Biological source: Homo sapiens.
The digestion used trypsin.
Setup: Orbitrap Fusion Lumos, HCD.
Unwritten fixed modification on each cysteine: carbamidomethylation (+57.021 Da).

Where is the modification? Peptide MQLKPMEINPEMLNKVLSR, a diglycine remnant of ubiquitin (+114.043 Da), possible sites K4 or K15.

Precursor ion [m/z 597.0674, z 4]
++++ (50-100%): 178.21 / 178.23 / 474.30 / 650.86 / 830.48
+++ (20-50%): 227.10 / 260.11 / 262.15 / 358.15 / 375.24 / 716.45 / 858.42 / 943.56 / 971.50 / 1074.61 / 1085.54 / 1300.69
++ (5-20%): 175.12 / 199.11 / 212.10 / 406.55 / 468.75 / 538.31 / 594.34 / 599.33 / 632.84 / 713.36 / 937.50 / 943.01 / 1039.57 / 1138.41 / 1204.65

Evidence: y6 at 830.48, b7 at 858.42 and y8 at 1074.61. Fits K15. Does not fit K4. MQLKPMEINPEMLNK[GG]VLSR, modified at K15.

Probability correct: 99%
Fragment ions:
- y1, 175.12
- y2, 262.15
- y3, 375.24
- y4, 474.30
- y5, 716.45
- y6, 830.48
- y7, 943.56
- y8, 1074.61
- y10, 1300.69
- y10^2+, 650.86
- b2, 260.11
- b7, 858.42
- b8, 971.50
- b9, 1085.54
- internal-PE-28, 199.11
- internal-NP, 212.10
- internal-PE, 227.10
- internal-PME, 358.15